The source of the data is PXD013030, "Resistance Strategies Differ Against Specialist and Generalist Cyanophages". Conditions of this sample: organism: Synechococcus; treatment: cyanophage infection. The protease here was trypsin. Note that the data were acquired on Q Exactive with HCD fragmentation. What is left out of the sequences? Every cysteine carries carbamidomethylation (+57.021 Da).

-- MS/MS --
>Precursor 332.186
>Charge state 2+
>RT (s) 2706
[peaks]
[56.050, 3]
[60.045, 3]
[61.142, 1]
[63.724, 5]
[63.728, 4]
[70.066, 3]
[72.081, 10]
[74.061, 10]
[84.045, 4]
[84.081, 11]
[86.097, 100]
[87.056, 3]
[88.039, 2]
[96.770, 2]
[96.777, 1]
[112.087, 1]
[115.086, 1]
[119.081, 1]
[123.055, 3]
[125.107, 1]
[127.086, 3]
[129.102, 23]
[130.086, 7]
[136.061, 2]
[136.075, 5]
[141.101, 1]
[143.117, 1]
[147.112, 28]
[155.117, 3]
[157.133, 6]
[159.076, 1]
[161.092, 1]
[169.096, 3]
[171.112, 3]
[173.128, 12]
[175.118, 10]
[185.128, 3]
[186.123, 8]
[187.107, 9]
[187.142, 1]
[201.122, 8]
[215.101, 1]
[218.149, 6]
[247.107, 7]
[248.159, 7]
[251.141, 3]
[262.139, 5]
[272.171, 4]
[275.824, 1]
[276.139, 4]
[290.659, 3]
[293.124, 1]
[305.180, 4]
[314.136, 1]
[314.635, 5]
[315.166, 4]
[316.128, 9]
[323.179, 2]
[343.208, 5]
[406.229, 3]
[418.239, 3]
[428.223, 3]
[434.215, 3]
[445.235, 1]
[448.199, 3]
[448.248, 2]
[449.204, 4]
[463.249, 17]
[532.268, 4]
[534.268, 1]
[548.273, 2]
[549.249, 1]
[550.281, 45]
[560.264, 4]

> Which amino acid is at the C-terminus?
K, that is, lysine.

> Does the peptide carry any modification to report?
Modifications to report: none.

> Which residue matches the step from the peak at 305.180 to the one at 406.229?
Between the peaks lies a gap of 101.049, matching threonine (T), for which the residue mass is 101.048.

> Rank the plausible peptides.
1) LSGTGTK | high

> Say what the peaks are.
60.045 S immonium, 74.061 T immonium, 84.081 K-NH3 immonium, 86.097 L/I immonium, 129.102 y_1-H2O, 130.086 y_1-NH3, 147.112 y_1, 159.076 int. GT, 173.128 a_2, 201.122 b_2, 248.159 y_2, 305.180 y_3, 323.179 precursor-H2O²⁺, 406.229 y_4, 445.235 y_5-H2O, 463.249 y_5, 532.268 y_6-H2O, 550.281 y_6

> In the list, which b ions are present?
b2.